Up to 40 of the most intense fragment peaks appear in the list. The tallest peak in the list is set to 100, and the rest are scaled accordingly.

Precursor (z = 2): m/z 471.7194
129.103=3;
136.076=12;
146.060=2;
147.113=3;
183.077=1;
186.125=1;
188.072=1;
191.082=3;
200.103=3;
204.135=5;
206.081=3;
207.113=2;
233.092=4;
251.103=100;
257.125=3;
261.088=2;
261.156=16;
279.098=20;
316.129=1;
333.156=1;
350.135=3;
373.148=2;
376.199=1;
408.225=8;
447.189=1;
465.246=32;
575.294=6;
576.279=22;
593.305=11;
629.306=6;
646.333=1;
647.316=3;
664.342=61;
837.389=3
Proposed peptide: DYAQGFGGK [0.99]
Modifications: none | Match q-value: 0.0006 | Observed mass: 941.424 Da
Peak identities: y1 147.113 | y2 204.135 | y3 261.156 | y4 408.225 | y5 465.246 | y6 593.305 | y7 664.342 | b2 279.098 | b3 350.135 | y1-H2O 129.103 | y2-H2O 186.125 | y6-NH3 576.279 | y7-NH3 647.316 | b2-H2O 261.088 | a2 251.103 | AQ internal 200.103 | AQG internal 257.125 | QGF internal 333.156 | Y immonium 136.076

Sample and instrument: The study covers Spodoptera frugiperda and Trichoplusia ni. Conditions of this sample: strain: High Five; material: cells; extract: tryptic peptides, high pH reversed-phase prefractionated; method: MaxQuant Andromeda peak list, HCD FTMS. Protease for the digest: trypsin. Fragment peaks have been charge-reduced to 1+ wherever their charge could be determined.